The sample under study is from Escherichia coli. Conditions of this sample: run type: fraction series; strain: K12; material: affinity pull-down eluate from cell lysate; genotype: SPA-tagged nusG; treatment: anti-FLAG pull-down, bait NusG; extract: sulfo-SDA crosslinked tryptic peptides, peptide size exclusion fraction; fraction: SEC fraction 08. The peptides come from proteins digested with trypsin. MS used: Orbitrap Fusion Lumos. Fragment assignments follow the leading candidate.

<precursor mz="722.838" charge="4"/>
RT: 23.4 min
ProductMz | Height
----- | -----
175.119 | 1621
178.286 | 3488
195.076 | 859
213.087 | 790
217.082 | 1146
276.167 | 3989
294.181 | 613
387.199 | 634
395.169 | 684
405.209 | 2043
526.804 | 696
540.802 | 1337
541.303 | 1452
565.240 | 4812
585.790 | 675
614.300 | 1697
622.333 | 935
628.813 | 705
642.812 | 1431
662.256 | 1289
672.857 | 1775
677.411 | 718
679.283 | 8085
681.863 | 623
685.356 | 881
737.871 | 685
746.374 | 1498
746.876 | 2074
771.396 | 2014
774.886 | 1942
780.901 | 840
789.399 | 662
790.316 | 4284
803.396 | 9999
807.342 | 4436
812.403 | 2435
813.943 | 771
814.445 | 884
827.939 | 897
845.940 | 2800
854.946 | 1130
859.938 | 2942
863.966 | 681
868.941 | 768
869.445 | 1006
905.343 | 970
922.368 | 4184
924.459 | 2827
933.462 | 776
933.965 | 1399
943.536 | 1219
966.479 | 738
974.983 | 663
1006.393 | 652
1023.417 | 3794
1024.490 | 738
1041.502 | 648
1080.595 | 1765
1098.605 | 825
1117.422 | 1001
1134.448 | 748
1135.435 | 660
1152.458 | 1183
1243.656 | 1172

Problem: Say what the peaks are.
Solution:
m/z 803.396: b(15)-H2O++
m/z 679.283: y(5)
m/z 565.240: y(4)
m/z 807.342: y(6)
m/z 790.316: y(6)-NH3
m/z 922.368: y(7)
m/z 276.167: y(2)
m/z 1023.417: y(8)
m/z 859.938: b(16)-H2O++
m/z 924.459: b(17)-H2O++
m/z 812.403: b(15)++
m/z 746.876: b(13)-H2O++ isotope
m/z 405.209: y(3)
m/z 774.886: b(14)-H2O++
m/z 672.857: b(12)-H2O++
m/z 1080.595: b(10)-H2O
m/z 175.119: y(1)
m/z 746.374: b(13)-H2O++
m/z 541.303: b(10)-H2O++ isotope
m/z 933.965: b(17)++ isotope
m/z 540.802: b(10)-H2O++
m/z 662.256: y(5)-NH3
m/z 943.536: b(9)-H2O
m/z 1152.458: y(9)
m/z 1243.656: b(11)-H2O
m/z 217.082: int TD
m/z 869.445: b(16)++ isotope
m/z 905.343: y(7)-NH3
m/z 622.333: b(11)-H2O++
m/z 1098.605: b(10)
m/z 933.462: b(17)++
m/z 868.941: b(16)++
m/z 1134.448: y(9)-H2O
m/z 395.169: y(6)-H2O++
m/z 974.983: b(18)-H2O++
m/z 1135.435: y(9)-NH3
m/z 1006.393: y(8)-NH3
m/z 1041.502: b(19)++
m/z 387.199: y(3)-H2O
m/z 681.863: b(12)++

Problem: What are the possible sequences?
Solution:
  EPIPVRPTAHYTM(ox)GGIETDQNC(cam)ETR (confident)

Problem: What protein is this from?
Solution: Fumarate reductase flavoprotein subunit (frdA, P00363), residues 347 to 371.

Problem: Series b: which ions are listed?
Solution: b10, b12, b15, b16, b17 and b19.

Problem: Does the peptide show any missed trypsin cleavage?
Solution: It has none.